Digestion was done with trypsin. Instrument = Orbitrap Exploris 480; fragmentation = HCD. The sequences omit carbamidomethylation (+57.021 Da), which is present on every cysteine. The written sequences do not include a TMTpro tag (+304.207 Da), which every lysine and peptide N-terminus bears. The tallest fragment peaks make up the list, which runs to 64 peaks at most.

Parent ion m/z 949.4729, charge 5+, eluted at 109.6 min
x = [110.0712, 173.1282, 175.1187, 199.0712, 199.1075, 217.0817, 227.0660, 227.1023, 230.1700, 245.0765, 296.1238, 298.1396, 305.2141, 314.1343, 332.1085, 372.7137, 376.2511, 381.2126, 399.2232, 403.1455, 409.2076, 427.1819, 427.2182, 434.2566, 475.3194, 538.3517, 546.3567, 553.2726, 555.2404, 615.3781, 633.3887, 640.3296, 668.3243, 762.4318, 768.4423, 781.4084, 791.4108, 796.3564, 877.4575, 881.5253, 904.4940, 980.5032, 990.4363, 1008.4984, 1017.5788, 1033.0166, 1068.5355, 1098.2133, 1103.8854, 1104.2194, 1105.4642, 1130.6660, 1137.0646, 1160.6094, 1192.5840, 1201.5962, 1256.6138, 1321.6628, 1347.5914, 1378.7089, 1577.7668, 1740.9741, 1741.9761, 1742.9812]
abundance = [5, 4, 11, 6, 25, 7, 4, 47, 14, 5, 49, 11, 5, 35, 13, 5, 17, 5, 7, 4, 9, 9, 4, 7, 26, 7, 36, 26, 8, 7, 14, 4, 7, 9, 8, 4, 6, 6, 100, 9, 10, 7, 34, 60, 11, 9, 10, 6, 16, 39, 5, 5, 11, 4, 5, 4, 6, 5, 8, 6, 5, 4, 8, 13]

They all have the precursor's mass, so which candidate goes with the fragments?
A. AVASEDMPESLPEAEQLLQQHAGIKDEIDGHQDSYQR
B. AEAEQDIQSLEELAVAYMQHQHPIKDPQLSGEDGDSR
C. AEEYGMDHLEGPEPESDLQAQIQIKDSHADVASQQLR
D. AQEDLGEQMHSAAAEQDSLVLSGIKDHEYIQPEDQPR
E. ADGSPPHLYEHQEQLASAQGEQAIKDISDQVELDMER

Answer: A
The counts of b and y ions that match are 18 for A, 2 for B, 2 for C, 2 for D and 2 for E.

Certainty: 99%
Peak identities: b6 877.4575; b7 1008.4984; int PES-H2O 296.1238; int PE 227.1023; y26+++ isotope 1104.2194; b3 546.3567; int PES 314.1343; y8 990.4363; b2 475.3194; y4 553.2726; int PE-CO 199.1075; b1 376.2511; y26+++ 1103.8854; b4 633.3887; int SED 332.1085; y17++ 1137.0646; int PEA 298.1396; y1 175.1187; y16++ 1068.5355; int PEAE 427.1819; b5 762.4318; y15++ 1033.0166; int PEAEQ 555.2404; y11 1347.5914; int PEAEQL 668.3243; int SE 217.0817; b4-H2O 615.3781; a7 980.5032; y6 796.3564; y19-NH3++ 1256.6138; int SE-H2O 199.0712; y9 1105.4642; imm. H 110.0712; y20++ 1321.6628; intact tag 305.2141; int ED 245.0765; y18-NH3++ 1192.5840; int PESL 427.2182; int ED-H2O 227.0660; int ASED 403.1455
Likely interfering peptide: EVEELILTESK (2+), giving y2 538.3517; y4 768.4423; b4 791.4108; y5 881.5253; b5 904.4940; b6 1017.5788; b7 1130.6660